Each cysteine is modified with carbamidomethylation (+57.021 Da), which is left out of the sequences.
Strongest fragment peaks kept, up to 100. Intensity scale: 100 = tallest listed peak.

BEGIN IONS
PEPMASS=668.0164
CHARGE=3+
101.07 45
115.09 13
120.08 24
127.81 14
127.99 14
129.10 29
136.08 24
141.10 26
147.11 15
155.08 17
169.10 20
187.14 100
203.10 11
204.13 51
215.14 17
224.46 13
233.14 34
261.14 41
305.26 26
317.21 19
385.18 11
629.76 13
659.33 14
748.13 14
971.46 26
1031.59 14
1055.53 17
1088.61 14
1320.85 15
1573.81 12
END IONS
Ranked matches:
#1 TIGRDDQQGPAAAQYIIGK - strong
Calculated monoisotopic mass: 2001.0280 Da | Intensity explained: 61% | Backbone bonds with an ion: 6 of 18 | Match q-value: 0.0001 | Protein match: ABC-type transporter, periplasmic component: HAAT family (livK1, Q0K8G3) | Location: 142-160 | Organism: Cupriavidus necator | Neutral mass: 2001.027 Da
Identified fragments: {"147.11": "y1", "204.13": "y2", "317.21": "y3", "1031.59": "y10", "1088.61": "y11", "215.14": "b2", "971.46": "b9", "129.10": "y1-H2O", "385.18": "b7-NH3 2+", "187.14": "a2", "141.10": "internal PA-CO", "155.08": "internal GP", "169.10": "internal PA", "101.07": "imm Q", "136.08": "imm Y"}

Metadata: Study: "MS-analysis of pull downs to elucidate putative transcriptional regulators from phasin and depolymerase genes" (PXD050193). The sample was obtained from Cupriavidus necator H16. Promoter pull-down assays with crude protein extracts of a Ralstonia eutropha (Cupriavidus necator) H16-derived PHA copolymer-producing strain were used to find putative transcriptional regulators of the phasin gene phaP1 and the depolymerase genes phaZ3 and phaZ5. Extracts came from the growth phase (24 h, basal PHA) and the PHA-accumulation phase (72 h) on canola oil. Digestion enzyme: trypsin. Run on Q Exactive HF. Fragments with a clear isotope pattern were recalculated as singly charged ions.